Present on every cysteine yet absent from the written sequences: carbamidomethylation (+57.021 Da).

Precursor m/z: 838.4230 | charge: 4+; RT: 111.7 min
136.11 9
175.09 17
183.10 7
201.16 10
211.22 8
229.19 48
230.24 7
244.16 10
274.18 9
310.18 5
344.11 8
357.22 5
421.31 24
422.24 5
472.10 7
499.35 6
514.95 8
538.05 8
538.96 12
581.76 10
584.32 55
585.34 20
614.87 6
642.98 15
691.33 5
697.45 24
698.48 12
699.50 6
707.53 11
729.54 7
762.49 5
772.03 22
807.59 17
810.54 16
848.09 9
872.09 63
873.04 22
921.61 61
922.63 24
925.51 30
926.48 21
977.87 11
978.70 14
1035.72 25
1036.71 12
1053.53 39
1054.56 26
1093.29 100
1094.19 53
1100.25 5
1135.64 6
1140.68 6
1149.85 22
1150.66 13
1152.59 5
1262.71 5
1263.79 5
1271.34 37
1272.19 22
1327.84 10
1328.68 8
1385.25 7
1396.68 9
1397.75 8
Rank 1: NRDLGSKESSPLEEAEVLDDIQDLIYFVR
Confidence: 99%
Alternative assignments: none
Modified residues: none; Monoisotopic mass: 3349.6678 Da; Precursor error: -1.5 ppm; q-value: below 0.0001
Matched peaks:
136.11 9 imm Y
175.09 17 y1
183.10 7 ?
201.16 10 ?
211.22 8 y3(2+)
229.19 48 ?
230.24 7 ?
244.16 10 ?
274.18 9 y2
310.18 5 ?
344.11 8 ?
357.22 5 ?
421.31 24 y3
422.24 5 y3 isotope
472.10 7 ?
499.35 6 b4
514.95 8 b14(3+)
538.05 8 b10(2+)
538.96 12 b15(3+)
581.76 10 b16(3+)
584.32 55 y4
585.34 20 y4 isotope
614.87 6 b17(3+)
642.98 15 b12(2+)
691.33 5 ?
697.45 24 y5
698.48 12 y5 isotope
699.50 6 ?
707.53 11 b13(2+)
729.54 7 ?
762.49 5 ?
772.03 22 b14(2+)
807.59 17 b15(2+)
810.54 16 y6
848.09 9 b23(3+)
872.09 63 b16(2+)
873.04 22 ?
921.61 61 b17(2+)
922.63 24 ?
925.51 30 y7
926.48 21 y7 isotope
977.87 11 b18(2+) or b26(3+)
978.70 14 ?
1035.72 25 b19(2+)
1036.71 12 ?
1053.53 39 y8
1054.56 26 y8 isotope
1093.29 100 b20(2+)
1094.19 53 ?
1100.25 5 ?
1135.64 6 ?
1140.68 6 b21-H2O(2+)
1149.85 22 b21(2+)
1150.66 13 ?
1152.59 5 ?
1262.71 5 ?
1263.79 5 y10-H2O
1271.34 37 b23(2+)
1272.19 22 ?
1327.84 10 b24(2+)
1328.68 8 ?
1385.25 7 ?
1396.68 9 y11
1397.75 8 y11 isotope

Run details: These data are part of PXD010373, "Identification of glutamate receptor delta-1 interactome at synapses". The origin of the sample is Mus musculus. Conditions of this sample: strain: Swiss; material: brain synaptic membrane fraction; time: postnatal day 15; extract: immunoprecipitation, on-bead tryptic digest. Enzyme used for proteolysis: trypsin. The instrument in this experiment was Orbitrap Fusion Lumos; ions were fragmented by HCD. MS2 resolution: low (0.5 m/z tolerance).